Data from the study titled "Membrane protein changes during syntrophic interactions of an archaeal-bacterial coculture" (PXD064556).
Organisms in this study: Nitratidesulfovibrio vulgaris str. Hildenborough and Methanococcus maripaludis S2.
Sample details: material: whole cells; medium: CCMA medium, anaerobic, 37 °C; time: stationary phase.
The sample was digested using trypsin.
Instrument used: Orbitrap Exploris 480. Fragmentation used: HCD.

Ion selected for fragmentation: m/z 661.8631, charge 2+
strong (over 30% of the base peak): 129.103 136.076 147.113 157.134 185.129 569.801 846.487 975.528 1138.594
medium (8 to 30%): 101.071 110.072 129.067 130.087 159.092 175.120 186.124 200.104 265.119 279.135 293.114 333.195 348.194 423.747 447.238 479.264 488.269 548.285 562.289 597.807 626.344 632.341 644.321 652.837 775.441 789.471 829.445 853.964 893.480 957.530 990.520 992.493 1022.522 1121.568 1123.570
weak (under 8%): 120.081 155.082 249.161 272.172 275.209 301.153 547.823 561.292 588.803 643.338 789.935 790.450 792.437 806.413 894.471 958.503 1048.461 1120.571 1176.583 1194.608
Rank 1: AIYEGKITNWK
Posterior probability: 99%
Runners-up: nothing close
Modifications: none | Protein: Phosphate-binding protein (pstS, Q728X5)
Peak identities:
129.10	y1-H2O
130.09	y1-NH3
136.08	imm. Y
147.11	y1
157.13	a2
159.09	imm. W
185.13	b2
186.12	internal GK
265.12	internal YE-CO
293.11	internal YE
333.20	y2
348.19	b3
423.75	y7 2+
447.24	y3
479.26	y8-H2O 2+
488.27	y8 2+
548.29	y4
561.29	y9-NH3 2+
569.80	y9 2+
588.80	b10 2+
626.34	y10 2+
775.44	b7
789.47	y6
846.49	y7
958.50	y8-NH3
975.53	y8
1121.57	y9-NH3
1138.59	y9